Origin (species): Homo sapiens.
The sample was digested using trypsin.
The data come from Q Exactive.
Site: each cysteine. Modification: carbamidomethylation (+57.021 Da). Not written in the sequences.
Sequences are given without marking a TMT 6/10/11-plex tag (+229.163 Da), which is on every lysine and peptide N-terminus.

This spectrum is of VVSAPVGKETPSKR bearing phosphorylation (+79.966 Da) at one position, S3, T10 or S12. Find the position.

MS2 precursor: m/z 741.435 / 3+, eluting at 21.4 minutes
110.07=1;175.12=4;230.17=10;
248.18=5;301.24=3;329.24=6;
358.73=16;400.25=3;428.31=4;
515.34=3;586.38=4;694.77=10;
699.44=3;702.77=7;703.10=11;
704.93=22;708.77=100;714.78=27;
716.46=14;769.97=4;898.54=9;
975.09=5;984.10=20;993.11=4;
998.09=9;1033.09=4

The modification is assigned to T10: VVSAPVGKET[Phospho]PSKR. Evidence: y4²⁺ at 358.73 and y4 at 716.46. Fits T10. Does not fit S12. Looking at b3 at 515.34 and b4 at 586.38, the match is with T10, not with S3.

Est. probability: 99%
Marked peaks:
175.12 y1
716.46 y4
358.73 y4²⁺
329.24 b1
428.31 b2
515.34 b3
586.38 b4
699.44 y4-NH3
400.25 y5-H3PO4²⁺
769.97 y10-H3PO4²⁺
898.54 y13-H3PO4²⁺
704.93 b10-H3PO4²⁺
301.24 a1
708.77 precursor-H3PO4³⁺
230.17 tag ion